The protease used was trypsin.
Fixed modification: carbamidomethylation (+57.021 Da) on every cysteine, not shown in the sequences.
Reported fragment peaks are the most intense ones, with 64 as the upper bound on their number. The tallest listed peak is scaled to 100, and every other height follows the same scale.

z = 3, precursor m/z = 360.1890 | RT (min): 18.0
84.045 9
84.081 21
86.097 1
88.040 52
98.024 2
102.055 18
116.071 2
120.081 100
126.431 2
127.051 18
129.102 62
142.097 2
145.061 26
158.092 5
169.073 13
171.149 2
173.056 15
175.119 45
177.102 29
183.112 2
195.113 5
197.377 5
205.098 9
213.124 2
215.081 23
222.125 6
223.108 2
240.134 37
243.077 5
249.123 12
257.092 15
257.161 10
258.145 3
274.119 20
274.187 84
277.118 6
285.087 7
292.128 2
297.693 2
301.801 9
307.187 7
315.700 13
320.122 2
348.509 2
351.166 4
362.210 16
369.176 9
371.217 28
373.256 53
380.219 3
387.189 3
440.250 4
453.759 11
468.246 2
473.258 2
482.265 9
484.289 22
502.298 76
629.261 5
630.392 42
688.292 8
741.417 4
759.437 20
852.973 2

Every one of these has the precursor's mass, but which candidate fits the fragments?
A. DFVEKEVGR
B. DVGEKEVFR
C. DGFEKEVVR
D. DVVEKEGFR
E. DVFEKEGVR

Answer: C, DGFEKEVVR.

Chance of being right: 99%
Peak assignments: 175.119 = y1 +R, 274.187 = y2 +V, 373.256 = y3 +V, 502.298 = y4 +E, 630.392 = y5 +K, 315.700 = y5 2+, 759.437 = y6 +E, 380.219 = y6 2+, 453.759 = y7 2+ +F, 482.265 = y8 2+ +G, 173.056 = b2 +DG, 320.122 = b3 +F, 158.092 = y1-NH3, 257.161 = y2-NH3, 484.289 = y4-H2O, 307.187 = y5-NH3 2+, 741.417 = y6-H2O, 371.217 = y6-H2O 2+, 473.258 = y8-H2O 2+, 688.292 = b6-H2O, 88.040 = a1, 145.061 = a2, 292.128 = a3, 177.102 = int GF-CO, 205.098 = int GF, 240.134 = int EK-H2O, 249.123 = int FE-CO, 258.145 = int EK, 277.118 = int FE, 369.176 = int EKE-H2O, 387.189 = int EKE, 84.045 = immonium E-H2O, 84.081 = immonium K-NH3, 102.055 = immonium E, 120.081 = immonium F